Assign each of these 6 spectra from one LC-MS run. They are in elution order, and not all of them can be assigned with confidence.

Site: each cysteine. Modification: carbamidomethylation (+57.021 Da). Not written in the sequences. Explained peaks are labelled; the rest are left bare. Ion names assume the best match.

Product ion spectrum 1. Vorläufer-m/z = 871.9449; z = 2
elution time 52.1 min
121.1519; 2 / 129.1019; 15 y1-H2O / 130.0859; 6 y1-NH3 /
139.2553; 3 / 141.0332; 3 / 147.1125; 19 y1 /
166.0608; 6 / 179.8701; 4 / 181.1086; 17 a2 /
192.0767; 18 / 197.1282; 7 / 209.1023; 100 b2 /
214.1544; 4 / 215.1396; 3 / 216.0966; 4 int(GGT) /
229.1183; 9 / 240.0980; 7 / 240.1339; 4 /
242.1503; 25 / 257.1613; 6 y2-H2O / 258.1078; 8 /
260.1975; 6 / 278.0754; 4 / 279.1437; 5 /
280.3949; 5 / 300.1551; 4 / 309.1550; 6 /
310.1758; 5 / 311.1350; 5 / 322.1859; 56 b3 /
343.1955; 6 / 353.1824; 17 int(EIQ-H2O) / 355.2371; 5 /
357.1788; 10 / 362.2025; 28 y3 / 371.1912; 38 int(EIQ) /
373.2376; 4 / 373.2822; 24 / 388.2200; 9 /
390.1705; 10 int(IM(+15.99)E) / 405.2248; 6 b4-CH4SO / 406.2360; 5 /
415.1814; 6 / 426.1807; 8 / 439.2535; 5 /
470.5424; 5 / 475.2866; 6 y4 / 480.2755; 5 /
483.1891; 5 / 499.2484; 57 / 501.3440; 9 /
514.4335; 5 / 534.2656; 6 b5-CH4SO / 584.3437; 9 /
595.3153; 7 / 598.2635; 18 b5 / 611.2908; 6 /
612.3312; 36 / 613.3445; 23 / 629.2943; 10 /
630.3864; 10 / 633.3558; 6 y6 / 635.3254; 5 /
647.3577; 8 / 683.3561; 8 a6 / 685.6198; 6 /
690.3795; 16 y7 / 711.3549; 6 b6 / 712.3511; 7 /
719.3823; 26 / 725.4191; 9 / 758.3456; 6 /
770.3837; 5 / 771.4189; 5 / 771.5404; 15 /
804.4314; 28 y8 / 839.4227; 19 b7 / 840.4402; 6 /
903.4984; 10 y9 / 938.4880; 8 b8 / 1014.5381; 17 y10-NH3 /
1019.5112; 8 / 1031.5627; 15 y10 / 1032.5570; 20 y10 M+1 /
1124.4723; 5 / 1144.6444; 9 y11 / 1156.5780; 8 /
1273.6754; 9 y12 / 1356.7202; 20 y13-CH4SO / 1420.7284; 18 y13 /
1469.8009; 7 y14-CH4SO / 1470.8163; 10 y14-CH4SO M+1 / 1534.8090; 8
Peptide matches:
#1 AHIM(+15.99)EIQVNGGTISQK with an M+1 precursor (99%)
PTMs: oxidation on M4 | Chemical formula: C73H124N22O25S | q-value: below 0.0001 | Observed mass: 1741.875 Da (M+1 peak)

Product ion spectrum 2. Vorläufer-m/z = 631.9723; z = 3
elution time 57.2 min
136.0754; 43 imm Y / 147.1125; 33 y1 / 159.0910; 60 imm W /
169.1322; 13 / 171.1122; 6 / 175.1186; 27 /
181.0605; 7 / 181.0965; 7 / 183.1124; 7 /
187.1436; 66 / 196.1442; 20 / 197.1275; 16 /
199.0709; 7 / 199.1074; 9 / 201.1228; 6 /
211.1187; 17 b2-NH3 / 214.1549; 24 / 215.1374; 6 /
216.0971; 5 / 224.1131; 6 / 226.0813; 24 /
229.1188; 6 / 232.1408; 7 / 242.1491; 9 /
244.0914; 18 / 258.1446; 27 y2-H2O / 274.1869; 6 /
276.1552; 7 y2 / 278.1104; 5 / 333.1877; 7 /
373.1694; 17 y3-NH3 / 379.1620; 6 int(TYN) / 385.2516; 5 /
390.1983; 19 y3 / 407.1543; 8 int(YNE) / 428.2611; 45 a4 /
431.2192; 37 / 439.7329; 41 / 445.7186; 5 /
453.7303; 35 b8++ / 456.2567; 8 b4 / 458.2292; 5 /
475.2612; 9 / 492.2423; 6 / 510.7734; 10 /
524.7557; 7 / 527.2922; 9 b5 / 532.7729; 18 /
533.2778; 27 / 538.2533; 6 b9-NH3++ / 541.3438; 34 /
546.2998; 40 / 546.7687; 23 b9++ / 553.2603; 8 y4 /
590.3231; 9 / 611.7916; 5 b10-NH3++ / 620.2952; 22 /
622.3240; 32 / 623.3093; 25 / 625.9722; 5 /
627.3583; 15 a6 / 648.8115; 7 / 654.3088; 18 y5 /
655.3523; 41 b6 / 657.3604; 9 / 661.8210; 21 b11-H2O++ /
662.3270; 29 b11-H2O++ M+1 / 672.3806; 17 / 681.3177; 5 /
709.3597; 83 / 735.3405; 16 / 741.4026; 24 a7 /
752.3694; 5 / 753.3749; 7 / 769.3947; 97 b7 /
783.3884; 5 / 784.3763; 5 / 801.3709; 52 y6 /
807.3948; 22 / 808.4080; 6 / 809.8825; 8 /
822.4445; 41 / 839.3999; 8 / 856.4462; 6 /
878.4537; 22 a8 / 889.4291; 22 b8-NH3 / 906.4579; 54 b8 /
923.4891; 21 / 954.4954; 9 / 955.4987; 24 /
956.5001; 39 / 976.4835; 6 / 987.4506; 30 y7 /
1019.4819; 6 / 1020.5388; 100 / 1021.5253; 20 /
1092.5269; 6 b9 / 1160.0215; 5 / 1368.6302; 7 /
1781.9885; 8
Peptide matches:
#1 ARVEAQNHWFTYNEK with an M+1 precursor (99%)
PTMs: none | Chemical formula: C85H121N25O25 | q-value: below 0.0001 | Observed mass: 1892.895 Da (M+1 peak)

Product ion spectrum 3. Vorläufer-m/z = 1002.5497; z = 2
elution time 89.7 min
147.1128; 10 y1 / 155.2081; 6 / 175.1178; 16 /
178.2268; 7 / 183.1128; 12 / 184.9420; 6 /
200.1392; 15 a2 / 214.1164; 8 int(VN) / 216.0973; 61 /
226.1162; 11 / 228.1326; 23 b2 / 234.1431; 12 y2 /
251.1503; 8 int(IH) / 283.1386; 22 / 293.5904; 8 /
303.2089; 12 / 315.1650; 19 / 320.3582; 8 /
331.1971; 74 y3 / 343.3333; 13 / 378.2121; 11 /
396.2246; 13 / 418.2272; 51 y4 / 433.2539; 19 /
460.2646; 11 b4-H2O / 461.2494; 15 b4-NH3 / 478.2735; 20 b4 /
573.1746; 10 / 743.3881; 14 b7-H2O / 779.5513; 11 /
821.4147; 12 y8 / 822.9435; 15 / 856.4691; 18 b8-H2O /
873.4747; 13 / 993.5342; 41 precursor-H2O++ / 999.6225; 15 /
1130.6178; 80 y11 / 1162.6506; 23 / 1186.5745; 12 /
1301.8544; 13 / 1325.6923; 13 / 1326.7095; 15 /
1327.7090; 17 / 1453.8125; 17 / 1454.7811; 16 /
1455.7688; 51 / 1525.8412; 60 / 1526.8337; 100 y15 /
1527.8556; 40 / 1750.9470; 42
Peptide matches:
#1 QVIHPGQ(+0.98)IPIVNAAFSPSK (80%)
#2 QVIHPGQIPIVNAAFSPSK with an M+1 precursor (10%)
Either deamidation, or the instrument picked a heavier isotope.
Observed mass: 2003.085 Da

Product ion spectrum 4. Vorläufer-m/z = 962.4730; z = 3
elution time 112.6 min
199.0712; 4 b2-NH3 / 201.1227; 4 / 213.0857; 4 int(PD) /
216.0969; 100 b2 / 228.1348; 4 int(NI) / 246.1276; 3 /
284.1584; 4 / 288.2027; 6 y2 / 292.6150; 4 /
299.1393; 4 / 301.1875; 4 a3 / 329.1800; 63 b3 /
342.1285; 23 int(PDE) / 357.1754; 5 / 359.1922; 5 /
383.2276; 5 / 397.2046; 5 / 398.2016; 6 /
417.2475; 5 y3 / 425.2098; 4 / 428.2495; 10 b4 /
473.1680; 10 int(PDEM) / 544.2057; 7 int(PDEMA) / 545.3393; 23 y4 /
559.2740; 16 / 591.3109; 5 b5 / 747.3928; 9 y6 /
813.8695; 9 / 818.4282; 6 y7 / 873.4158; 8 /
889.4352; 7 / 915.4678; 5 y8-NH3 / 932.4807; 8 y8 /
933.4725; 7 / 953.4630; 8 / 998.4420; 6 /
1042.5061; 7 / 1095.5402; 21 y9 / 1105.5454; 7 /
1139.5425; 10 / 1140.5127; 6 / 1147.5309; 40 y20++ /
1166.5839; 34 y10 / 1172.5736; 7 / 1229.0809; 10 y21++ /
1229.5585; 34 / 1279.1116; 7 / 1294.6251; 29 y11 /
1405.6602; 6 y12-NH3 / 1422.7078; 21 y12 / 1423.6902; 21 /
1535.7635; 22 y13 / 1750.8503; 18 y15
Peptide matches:
#1 TNIVYPDEMASQLQQAYNASDKEIR with an M+1 precursor (90%)
PTMs: none | Chemical formula: C123H194N34O44S | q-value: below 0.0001 | Observed mass: 2884.397 Da (M+1 peak)

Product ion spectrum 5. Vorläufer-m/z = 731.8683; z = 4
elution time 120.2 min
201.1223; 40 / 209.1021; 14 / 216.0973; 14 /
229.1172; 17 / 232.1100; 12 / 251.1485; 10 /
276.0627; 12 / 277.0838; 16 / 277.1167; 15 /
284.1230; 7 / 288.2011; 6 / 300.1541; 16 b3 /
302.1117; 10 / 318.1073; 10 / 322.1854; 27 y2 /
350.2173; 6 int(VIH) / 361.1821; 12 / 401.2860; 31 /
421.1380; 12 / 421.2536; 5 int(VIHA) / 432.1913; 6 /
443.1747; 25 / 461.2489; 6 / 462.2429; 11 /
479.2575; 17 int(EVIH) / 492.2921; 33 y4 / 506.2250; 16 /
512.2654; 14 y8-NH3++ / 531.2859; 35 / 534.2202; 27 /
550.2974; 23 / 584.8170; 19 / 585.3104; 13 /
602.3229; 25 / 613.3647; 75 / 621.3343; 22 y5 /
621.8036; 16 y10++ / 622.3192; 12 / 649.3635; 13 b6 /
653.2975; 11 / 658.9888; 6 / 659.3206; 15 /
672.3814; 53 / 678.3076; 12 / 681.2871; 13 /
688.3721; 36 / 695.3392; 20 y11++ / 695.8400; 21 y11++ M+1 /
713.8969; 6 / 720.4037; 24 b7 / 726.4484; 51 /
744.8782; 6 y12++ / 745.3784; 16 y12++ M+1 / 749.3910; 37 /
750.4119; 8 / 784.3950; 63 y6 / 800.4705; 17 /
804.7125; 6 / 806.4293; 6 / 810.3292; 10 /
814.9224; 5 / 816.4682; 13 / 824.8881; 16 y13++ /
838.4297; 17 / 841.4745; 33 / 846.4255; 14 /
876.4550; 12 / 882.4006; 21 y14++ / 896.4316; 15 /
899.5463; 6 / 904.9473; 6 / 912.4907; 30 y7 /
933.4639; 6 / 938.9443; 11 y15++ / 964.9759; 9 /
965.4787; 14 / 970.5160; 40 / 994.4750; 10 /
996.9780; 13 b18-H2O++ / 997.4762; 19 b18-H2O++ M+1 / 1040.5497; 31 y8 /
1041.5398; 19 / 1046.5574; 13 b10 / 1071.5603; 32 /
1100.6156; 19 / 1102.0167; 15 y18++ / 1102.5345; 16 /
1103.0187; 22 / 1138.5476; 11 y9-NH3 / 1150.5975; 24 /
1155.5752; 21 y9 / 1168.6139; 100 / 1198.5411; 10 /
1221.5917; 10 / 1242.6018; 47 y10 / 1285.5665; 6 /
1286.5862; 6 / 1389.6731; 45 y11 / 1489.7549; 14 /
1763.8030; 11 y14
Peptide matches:
#1 GIEVIHAPTQLDCVFSDQKYEGIFR with an M+2 precursor (99%)
PTMs: only the fixed ones | Chemical formula: C131H200N34O40S | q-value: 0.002 | Observed mass: 2923.444 Da (M+2 peak)

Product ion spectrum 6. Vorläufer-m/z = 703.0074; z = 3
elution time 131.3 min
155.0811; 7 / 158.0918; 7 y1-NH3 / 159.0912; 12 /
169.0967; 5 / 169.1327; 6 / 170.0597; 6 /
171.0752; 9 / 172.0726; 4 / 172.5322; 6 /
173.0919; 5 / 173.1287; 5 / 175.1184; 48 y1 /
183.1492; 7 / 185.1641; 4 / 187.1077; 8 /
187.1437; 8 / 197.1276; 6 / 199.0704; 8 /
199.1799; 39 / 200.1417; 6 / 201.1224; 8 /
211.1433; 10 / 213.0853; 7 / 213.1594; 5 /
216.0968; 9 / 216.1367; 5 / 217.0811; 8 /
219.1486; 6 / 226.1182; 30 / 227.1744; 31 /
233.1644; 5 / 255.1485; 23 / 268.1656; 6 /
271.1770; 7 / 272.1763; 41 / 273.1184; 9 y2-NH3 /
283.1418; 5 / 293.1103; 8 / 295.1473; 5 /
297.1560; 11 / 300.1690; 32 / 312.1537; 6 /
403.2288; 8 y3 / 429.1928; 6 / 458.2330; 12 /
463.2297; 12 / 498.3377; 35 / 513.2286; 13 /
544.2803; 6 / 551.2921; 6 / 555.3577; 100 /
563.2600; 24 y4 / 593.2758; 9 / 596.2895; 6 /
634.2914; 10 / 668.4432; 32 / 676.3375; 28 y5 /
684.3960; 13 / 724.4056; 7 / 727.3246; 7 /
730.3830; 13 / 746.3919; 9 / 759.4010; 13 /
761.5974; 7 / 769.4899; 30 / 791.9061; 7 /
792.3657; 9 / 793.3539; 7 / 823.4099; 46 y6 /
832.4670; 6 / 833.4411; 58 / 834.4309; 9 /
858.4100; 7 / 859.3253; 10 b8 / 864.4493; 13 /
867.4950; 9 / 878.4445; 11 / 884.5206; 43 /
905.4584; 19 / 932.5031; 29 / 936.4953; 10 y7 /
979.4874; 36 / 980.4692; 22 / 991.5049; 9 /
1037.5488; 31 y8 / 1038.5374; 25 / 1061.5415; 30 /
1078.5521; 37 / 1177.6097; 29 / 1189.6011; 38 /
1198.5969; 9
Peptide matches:
#1 SSGLM(+15.99)HDDPITLFICLDR with an M+1 precursor (90%)
PTMs: oxidation on M5 | Chemical formula: C90H144N24O30S2 | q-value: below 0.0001 | Observed mass: 2106.000 Da (M+1 peak)

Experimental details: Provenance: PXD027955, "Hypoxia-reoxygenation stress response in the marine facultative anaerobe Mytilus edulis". Taxon: Mytilus edulis. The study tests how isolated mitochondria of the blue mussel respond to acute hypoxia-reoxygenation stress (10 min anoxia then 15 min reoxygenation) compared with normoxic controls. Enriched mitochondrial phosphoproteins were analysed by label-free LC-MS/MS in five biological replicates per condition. Experimental condition: material: digestive gland mitochondria; extract: phosphoprotein enrichment; treatment: normoxic control. The protease used was trypsin. Instrument of acquisition: Q Exactive.